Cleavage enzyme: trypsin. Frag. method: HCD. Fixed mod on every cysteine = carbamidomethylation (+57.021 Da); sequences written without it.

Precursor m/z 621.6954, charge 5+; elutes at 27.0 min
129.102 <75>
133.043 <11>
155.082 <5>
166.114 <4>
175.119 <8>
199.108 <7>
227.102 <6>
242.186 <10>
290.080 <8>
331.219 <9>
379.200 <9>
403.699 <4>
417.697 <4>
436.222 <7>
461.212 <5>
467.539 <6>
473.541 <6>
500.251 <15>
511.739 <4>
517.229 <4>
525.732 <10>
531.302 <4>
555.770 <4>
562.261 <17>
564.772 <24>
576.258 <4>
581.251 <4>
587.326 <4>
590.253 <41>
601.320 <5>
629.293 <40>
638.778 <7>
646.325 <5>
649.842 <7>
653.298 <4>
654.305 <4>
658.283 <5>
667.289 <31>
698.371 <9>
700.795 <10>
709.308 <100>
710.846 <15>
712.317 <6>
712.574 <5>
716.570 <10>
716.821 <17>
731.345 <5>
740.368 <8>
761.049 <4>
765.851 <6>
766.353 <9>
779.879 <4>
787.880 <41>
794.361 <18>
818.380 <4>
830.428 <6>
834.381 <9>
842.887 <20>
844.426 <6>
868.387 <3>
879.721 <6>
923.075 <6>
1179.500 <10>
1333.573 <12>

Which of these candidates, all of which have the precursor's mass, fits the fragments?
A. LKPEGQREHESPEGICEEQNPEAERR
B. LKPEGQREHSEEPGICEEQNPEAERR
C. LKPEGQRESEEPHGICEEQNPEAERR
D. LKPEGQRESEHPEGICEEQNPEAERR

B = LKPEGQREHSEEPGICEEQNPEAERR. Compare the matched b and y ions: 17 for A, 20 for B, 16 for C and 17 for D.

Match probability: 0.99
Peaks accounted for:
| m/z | ion |
|---|---|
| 175.119 | y1 |
| 331.219 | y2 |
| 166.114 | y2(2+) |
| 531.302 | y4 |
| 379.200 | y6(2+) |
| 436.222 | y7(2+) |
| 500.251 | y8(2+) |
| 564.772 | y9(2+) |
| 629.293 | y10(2+) |
| 709.308 | y11(2+) |
| 765.851 | y12(2+) |
| 794.361 | y13(2+) |
| 842.887 | y14(2+) |
| 562.261 | y14(3+) |
| 879.721 | y22(3+) |
| 242.186 | b2 |
| 646.325 | b11(2+) |
| 710.846 | b12(2+) |
| 787.880 | b14(2+) |
| 844.426 | b15(2+) |
| 740.368 | y6-NH3 |
| 555.770 | y9-H2O(2+) |
| 700.795 | y11-NH3(2+) |
| 834.381 | y14-NH3(2+) |
| 155.082 | int PG |
| 199.108 | int PE-CO |
| 227.102 | int PE |
| 290.080 | int CE |
| 133.043 | C(cam) immonium |
| 766.353 | y12(2+)+i |